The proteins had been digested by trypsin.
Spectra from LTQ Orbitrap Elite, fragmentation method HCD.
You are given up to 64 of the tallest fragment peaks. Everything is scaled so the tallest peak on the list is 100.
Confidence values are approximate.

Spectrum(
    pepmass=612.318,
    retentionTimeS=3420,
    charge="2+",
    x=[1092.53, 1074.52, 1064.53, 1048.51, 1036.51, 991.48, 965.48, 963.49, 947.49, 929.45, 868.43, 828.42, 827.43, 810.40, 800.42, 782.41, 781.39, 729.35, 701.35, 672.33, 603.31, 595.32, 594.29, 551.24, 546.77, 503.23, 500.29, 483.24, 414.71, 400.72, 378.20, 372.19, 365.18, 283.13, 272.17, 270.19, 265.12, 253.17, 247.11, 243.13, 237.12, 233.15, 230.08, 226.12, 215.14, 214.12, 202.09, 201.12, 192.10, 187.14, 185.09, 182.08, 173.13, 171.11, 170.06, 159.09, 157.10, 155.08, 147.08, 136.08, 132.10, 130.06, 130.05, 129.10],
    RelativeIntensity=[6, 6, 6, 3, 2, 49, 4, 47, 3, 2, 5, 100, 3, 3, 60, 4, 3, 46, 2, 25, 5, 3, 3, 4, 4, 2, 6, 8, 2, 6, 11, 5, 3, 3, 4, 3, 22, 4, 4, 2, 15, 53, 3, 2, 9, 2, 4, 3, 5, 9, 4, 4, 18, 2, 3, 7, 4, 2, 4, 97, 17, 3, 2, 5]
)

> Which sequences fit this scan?
LRTEGDGVYTL
Match confidence: near certain

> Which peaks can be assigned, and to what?
132.10: y1 +L, 233.15: y2 +T, 270.19: b2 +LR, 500.29: b4 +TE, 672.33: b6 +GD, 729.35: b7 +G, 365.18: b7(2+), 828.42: b8 +V, 414.71: b8(2+), 991.48: b9 +Y, 1092.53: b10 +T, 546.77: b10(2+), 215.14: y2-18, 378.20: y3-18, 253.17: b2-17, 810.40: b8-18, 1074.52: b10-18, 701.35: a7, 800.42: a8, 963.49: a9, 1064.53: a10, 603.31: parent-18(2+), 129.10: int GV-28, 157.10: int GV, 230.08: int GDG, 237.12: int YT-28, 247.11: int YT-18, 265.12: int YT, 136.08: imm Y

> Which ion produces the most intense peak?
Ion: b8. m/z: 828.42. Corresponds to the first 8 residues (LRTEGDGV), charge 1+.

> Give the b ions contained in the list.
b2, b4, b6, b7, b8, b9 and b10.

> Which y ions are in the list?
y1 and y2.